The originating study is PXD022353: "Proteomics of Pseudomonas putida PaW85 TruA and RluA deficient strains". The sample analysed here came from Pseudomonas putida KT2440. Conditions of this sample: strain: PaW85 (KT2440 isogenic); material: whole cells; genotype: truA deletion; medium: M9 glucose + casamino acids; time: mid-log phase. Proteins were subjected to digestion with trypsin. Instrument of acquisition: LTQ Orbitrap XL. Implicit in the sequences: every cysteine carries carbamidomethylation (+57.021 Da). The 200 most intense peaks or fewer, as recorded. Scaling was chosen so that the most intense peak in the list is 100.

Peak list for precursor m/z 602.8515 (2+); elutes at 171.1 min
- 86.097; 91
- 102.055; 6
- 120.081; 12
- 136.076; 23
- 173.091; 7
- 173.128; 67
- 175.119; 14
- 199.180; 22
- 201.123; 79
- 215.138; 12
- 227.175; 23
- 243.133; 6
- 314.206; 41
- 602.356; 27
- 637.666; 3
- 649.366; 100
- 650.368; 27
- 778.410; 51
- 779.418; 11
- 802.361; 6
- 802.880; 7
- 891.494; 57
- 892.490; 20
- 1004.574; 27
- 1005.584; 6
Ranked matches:
- SLLLEPYTLR - 0.99
Modifications: none; Chemical formula: C56H93N13O16; Explained intensity: 92%; Bond coverage: 5 of 9; Protein match: Xenobiotic reductase (PP_1478, Q88MU0); Protein positions: 2-11; Protein's organism: Pseudomonas putida; Measured neutral mass: 1203.688 Da; Order not shown by the fragments: S1-L2, P6-L9
Matched peaks:
86.097: immonium L/I
102.055: immonium E
136.076: immonium Y
173.128: a2
175.119: y1
199.180: internal-LL-CO
201.123: b2
215.138: internal-TL
227.175: internal-LL
243.133: internal-LE
314.206: b3
649.366: y5
650.368: y5 iso1
778.410: y6
779.418: y6 iso1
891.494: y7
892.490: y7 iso1
1004.574: y8
1005.584: y8 iso1